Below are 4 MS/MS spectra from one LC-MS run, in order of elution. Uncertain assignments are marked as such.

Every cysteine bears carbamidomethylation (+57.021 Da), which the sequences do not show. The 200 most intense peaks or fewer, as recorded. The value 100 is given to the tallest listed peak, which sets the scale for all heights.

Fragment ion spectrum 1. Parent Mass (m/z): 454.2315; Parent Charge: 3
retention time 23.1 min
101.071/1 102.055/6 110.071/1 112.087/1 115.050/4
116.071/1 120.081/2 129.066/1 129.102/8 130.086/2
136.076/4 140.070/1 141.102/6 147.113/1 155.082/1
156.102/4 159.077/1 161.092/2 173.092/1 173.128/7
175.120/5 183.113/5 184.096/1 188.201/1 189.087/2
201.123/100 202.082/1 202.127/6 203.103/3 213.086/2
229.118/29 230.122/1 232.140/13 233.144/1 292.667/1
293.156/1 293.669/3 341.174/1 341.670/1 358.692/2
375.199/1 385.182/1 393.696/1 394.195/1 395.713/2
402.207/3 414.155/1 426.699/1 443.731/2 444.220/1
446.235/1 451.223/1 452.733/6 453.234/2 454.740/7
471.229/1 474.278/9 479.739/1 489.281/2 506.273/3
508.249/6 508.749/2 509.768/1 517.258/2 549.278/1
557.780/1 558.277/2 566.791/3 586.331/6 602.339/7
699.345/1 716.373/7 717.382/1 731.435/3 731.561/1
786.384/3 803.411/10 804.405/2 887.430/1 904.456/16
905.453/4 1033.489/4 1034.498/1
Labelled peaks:
- 201.123: a2
- 229.118: b2
- 904.456: y7
- 232.140: y2
- 803.411: y6
- 474.278: y3
- 602.339: y4
- 716.373: y5
- 508.249: y8-H2O²⁺
- 102.055: imm E
- 202.127: a2 13C
- 175.120: y1
- 905.453: y7 13C
- 1033.489: y8
- 402.207: y6²⁺
- 566.791: y9²⁺
- 786.384: y6-NH3
- 443.731: y7-H2O²⁺
- 558.277: b5
- 508.749: y8-H2O²⁺ 13C
- 358.692: y5²⁺
- 517.258: y8²⁺
- 189.087: internal TS
- 161.092: internal TS-CO
- 699.345: y5-NH3
- 1034.498: y8 13C
- 393.696: y6-NH3²⁺
- 887.430: y7-NH3
- 230.122: b2 13C
- 101.071: imm Q
- 293.156: y4-NH3²⁺
- 444.220: y7-NH3²⁺
- 557.780: y9-H2O²⁺
- 717.382: y5 13C
- 394.195: y6-NH3²⁺ 13C
- 202.082: internal SN
- 112.087: imm R-NH3
- 233.144: y2 13C
Top candidate: DIVETSNQK[GG]GR (99%)

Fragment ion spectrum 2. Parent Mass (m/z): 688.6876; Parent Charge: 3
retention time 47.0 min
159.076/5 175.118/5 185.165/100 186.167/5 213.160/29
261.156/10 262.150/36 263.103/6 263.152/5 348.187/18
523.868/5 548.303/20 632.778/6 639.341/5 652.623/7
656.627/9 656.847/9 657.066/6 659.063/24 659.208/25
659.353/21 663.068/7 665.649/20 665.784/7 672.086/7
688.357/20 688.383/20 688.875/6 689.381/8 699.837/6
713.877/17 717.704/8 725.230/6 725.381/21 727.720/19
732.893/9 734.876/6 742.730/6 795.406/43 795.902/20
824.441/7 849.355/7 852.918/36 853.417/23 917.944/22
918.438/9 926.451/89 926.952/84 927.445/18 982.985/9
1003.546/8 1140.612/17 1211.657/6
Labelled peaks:
- 185.165: a2
- 926.451: y15²⁺
- 926.952: y15²⁺ 13C
- 795.406: y13²⁺
- 852.918: y14²⁺
- 213.160: b2
- 853.417: y14²⁺ 13C
- 917.944: y15-NH3²⁺
- 548.303: y5
- 795.902: y13²⁺ 13C
- 348.187: y3
- 1140.612: y9
- 713.877: y12²⁺
- 261.156: y2
- 982.985: y16²⁺
- 918.438: y15-NH3²⁺ 13C
- 656.847: y11²⁺
- 1003.546: y8
- 263.103: internal FD
- 1211.657: y10
- 186.167: a2 13C
Top candidate: VIFDYNTAHNK[GG]VSLSNK (99%)

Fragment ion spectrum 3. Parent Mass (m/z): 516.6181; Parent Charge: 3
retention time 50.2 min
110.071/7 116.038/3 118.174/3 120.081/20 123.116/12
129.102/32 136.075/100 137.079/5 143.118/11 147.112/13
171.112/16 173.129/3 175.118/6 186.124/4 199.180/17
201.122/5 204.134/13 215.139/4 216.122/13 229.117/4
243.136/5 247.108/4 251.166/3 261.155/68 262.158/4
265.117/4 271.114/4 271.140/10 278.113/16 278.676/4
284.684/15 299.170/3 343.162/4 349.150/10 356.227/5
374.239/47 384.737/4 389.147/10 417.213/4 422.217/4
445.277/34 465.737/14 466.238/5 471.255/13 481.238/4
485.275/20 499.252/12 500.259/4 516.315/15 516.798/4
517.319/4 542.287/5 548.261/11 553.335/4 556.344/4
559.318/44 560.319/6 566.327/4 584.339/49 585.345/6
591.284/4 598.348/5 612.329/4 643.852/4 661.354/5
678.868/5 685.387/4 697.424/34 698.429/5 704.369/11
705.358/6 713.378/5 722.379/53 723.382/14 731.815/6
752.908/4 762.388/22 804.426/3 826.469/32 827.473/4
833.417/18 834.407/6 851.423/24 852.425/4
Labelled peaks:
- 136.075: imm Y
- 261.155: y3
- 722.379: y7
- 584.339: b4
- 374.239: y4
- 559.318: y6
- 445.277: y5
- 697.424: b5
- 129.102: y1-H2O
- 826.469: b6
- 851.423: y8
- 485.275: b3
- 833.417: y8-H2O
- 171.112: internal LG
- 278.113: internal YN
- 723.382: y7 13C
- 204.134: y2
- 147.112: y1
- 471.255: internal K[GG]EV
- 143.118: internal LG-CO
- 349.150: internal YNA
- 585.345: b4 13C
- 560.319: y6 13C
- 705.358: y7-NH3
- 698.429: b5 13C
- 201.122: internal EV-CO
- 137.079: imm Y 13C
- 542.287: y6-NH3
- 243.136: b3²⁺
- 356.227: b2
- 556.344: a4
- 186.124: y2-H2O
- 417.213: y8-H2O²⁺
- 566.327: b4-H2O
- 827.473: b6 13C
- 229.117: internal EV
- 852.425: y8 13C
- 262.158: y3 13C
- 299.170: internal NAL
Top candidate: LK[GG]EVLEYNALGGK (99%)

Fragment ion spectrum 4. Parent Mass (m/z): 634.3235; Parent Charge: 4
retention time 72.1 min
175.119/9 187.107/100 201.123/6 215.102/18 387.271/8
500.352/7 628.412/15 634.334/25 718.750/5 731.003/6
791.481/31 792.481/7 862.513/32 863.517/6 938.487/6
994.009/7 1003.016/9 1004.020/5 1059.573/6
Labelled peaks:
- 187.107: a2
- 862.513: y7
- 791.481: y6
- 215.102: b2
- 628.412: y5
- 175.119: y1
- 1003.016: y16²⁺
- 387.271: y3
- 792.481: y6 13C
- 500.352: y4
- 994.009: y16-H2O²⁺
- 938.487: y15²⁺
- 863.517: y7 13C
- 1059.573: y17²⁺
Top candidate: DVSDIEDDKDGIQK[GG]AYQILVR (65%); alternatively DVSDIEDDK[GG]DGIQKAYQILVR (30%)
These differ only in where the modification sits.

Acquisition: The biological source of the sample is Mus musculus. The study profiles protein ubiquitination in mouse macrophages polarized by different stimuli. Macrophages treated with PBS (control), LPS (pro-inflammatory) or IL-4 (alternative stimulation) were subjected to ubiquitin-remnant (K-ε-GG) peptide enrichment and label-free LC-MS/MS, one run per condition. Sample details: material: macrophages; treatment: vehicle (PBS); extract: K-ε-GG ubiquitin remnant peptide enrichment. Proteolysis: trypsin. Run on Q Exactive, fragmented with HCD.